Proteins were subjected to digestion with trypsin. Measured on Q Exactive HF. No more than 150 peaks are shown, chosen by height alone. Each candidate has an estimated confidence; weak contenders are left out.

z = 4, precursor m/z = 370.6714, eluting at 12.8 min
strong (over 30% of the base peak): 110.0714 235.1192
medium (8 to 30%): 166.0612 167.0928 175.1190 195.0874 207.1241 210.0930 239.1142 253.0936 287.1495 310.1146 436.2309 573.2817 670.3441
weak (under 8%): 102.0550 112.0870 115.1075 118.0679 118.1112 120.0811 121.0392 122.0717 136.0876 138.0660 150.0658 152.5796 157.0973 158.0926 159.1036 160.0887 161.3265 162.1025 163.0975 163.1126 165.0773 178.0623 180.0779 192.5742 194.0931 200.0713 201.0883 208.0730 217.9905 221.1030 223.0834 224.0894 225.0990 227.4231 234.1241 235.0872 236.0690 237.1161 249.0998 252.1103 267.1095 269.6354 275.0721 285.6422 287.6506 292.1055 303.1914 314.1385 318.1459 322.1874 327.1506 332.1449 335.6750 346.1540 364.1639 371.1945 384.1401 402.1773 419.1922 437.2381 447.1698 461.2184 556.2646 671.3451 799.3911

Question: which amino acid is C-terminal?
Arginine, symbol R.

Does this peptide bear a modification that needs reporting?
No, none to report.

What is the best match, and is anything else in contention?
DHGHPHEPHNFR 0.99

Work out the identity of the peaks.
102.0550 = Imm-E; 110.0714 = Imm-H; 112.0870 = Imm-R-NH3; 115.1075 = tag reporter; 118.1112 = tag reporter; 158.0926 = y1-NH3; 167.0928 = int HG-CO; 175.1190 = y1; 195.0874 = int HG; 207.1241 = int HP-CO; 225.0990 = a2; 235.1192 = int HP; 239.1142 = int HE-CO; 249.0998 = int HE-H2O; 252.1103 = int HN; 253.0936 = b2; 267.1095 = int HE; 287.1495 = y4(2+); 287.6506 = y4(2+)+i; 292.1055 = b3-H2O; 310.1146 = b3; 322.1874 = y2; 332.1449 = b6-H2O(2+); 335.6750 = y5(2+); 346.1540 = int PHE-H2O; 364.1639 = int PHE; 436.2309 = y3; 437.2381 = y3+i; 447.1698 = b4; 461.2184 = int PHEP; 556.2646 = y4-NH3; 670.3441 = y5; 671.3451 = y5+i; 799.3911 = y6

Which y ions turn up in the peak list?
y1, y2, y3, y4, y5 and y6.

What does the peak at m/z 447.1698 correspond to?
For m/z 447.1698, the assignment is b4: the first 4 residues (DHGH), charge 1+.